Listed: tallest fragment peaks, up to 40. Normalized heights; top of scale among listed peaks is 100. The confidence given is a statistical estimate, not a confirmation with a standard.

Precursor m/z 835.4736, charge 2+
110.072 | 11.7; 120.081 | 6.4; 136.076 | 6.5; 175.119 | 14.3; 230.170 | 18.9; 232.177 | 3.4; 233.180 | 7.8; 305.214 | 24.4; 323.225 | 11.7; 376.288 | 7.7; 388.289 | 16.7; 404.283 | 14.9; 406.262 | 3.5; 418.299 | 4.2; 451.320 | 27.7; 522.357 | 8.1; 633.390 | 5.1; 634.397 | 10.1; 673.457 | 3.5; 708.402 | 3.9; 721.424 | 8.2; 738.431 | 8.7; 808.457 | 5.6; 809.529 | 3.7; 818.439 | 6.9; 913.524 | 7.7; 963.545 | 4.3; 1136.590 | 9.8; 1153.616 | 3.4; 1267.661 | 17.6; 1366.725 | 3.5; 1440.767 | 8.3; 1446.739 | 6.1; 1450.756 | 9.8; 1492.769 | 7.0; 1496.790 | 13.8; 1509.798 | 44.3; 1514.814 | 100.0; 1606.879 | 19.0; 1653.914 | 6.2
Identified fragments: no assignments
Interpretation: no confident match

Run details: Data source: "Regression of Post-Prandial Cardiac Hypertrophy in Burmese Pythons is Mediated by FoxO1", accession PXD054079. Organism: Python bivittatus. Conditions of this sample: material: heart ventricle tissue; mixed: pooled feeding timepoints (TMT multiplex). Digestion was done with trypsin. Spectra from Q Exactive HF-X. The software merged each recognised isotope cluster into one peak at charge 1.